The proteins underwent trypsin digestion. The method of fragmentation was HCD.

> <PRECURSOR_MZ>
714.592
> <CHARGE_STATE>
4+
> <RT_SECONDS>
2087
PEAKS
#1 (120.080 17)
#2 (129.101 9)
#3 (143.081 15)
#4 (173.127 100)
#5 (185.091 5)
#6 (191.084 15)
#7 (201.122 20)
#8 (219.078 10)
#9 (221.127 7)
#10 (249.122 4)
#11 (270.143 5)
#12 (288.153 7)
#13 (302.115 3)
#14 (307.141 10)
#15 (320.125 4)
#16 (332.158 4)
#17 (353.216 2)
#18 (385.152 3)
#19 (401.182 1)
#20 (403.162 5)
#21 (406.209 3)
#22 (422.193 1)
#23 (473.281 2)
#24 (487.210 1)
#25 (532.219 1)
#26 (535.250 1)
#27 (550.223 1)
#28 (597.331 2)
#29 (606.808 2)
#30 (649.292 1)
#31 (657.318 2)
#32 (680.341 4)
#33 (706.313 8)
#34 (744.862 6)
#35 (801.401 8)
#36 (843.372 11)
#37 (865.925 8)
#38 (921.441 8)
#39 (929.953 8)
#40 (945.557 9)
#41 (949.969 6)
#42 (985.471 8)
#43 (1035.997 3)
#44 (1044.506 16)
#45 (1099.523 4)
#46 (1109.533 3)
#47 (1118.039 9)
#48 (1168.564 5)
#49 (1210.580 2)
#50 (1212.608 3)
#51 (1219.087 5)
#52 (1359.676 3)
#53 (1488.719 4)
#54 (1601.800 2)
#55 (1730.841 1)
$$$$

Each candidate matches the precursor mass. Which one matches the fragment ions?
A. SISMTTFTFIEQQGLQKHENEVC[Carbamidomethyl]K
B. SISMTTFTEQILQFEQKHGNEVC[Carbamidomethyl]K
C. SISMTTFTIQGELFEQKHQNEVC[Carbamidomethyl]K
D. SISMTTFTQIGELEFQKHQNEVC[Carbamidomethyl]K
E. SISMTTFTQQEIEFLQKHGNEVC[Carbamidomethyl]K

Choice E, SISMTTFTQQEIEFLQKHGNEVC[Carbamidomethyl]K. In terms of matched b and y ions, the counts are 10 for A, 14 for B, 10 for C, 11 for D and 25 for E.

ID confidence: firm
Ions assigned:
mz,ion
173.13,a2
201.12,b2
120.08,imm F
1044.51,y17(2+)
191.08,internal SM-CO
843.37,y7
219.08,internal SM
307.14,y2
129.10,y1-H2O
1118.04,y18(2+)
921.44,y15-NH3(2+)
929.95,y15(2+)
865.93,y14(2+)
985.47,y16-NH3(2+)
706.31,y6
801.40,y13(2+)
288.15,b3
221.13,internal TF-CO
744.86,y12(2+)
1168.56,y19(2+)
270.14,b3-H2O
1219.09,y20(2+)
680.34,y11(2+)
1099.52,y9
249.12,internal TF
1488.72,y12
320.13,internal SMT
1359.68,y11
302.12,internal SMT-H2O
1109.53,y18-NH3(2+)
1212.61,y10
1036.00,y17-NH3(2+)
406.21,y3
1210.58,y20-NH3(2+)
606.81,y10(2+)
1601.80,y13
487.21,internal TQQE
422.19,y7(2+)
649.29,y5
401.18,b4-H2O
535.25,y4
1730.84,y14